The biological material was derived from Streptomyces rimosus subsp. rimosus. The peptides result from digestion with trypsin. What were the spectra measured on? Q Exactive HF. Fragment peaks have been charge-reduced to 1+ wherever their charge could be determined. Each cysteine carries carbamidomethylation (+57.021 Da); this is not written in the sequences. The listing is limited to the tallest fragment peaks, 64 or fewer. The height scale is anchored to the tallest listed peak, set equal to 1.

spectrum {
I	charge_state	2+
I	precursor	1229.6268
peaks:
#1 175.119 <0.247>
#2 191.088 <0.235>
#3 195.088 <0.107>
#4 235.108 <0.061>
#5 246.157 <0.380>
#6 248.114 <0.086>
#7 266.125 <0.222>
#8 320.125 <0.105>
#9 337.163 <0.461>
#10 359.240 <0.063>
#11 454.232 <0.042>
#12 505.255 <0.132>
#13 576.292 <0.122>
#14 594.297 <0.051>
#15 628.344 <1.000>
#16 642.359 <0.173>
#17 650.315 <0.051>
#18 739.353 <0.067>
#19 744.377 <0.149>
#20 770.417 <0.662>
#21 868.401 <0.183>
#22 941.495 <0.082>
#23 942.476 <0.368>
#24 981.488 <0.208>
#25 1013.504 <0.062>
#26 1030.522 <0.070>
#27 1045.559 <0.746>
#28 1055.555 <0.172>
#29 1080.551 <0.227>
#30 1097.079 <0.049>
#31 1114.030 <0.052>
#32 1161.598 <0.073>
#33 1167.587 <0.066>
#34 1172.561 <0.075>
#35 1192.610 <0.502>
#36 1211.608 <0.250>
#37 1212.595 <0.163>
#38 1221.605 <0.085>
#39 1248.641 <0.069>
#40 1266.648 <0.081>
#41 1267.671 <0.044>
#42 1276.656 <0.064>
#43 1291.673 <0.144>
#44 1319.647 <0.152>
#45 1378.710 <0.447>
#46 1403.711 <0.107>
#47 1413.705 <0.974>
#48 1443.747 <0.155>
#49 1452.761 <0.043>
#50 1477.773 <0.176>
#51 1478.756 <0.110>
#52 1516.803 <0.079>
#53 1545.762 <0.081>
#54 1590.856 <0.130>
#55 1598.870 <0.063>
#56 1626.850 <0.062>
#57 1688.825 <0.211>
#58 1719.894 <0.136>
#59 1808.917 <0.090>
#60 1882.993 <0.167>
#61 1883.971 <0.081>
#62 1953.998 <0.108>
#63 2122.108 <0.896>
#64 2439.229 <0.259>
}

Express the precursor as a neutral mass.
Result 2457.239 Da; calc: (m/z − 1.00728) × 2.

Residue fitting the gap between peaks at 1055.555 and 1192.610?
The gap equals 137.055 and corresponds to histidine (H), which has a residue mass of 137.059.

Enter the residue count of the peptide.
24 residues.

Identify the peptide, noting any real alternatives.
HGAAPAAYEIVSVHIGDQPGELAR (very high)

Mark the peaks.
- y1, 175.119
- b2, 195.088
- int AY, 235.108
- y2, 246.157
- b3-H2O, 248.114
- b3, 266.125
- b4, 337.163
- y3, 359.240
- b6, 505.255
- b7, 576.292
- y6, 642.359
- b8, 739.353
- y7, 770.417
- b9, 868.401
- y9, 942.476
- b10, 981.488
- y10, 1055.555
- b11, 1080.551
- y21(2+), 1097.079
- b12, 1167.587
- y11, 1192.610
- b13-H2O, 1248.641
- b13, 1266.648
- y12, 1291.673
- y13, 1378.710
- b14, 1403.711
- y14, 1477.773
- b15, 1516.803
- y15, 1590.856
- b17, 1688.825
- y16, 1719.894
- y17, 1882.993
- y18, 1953.998
- y20, 2122.108

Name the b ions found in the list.
b2, b3, b4, b6, b7, b8, b9, b10, b11, b12, b13, b14, b15 and b17.

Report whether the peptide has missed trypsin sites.
No missed sites.

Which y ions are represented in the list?
y1, y2, y3, y6, y7, y9, y10, y11, y12, y13, y14, y15, y16, y17, y18, y20 and y21.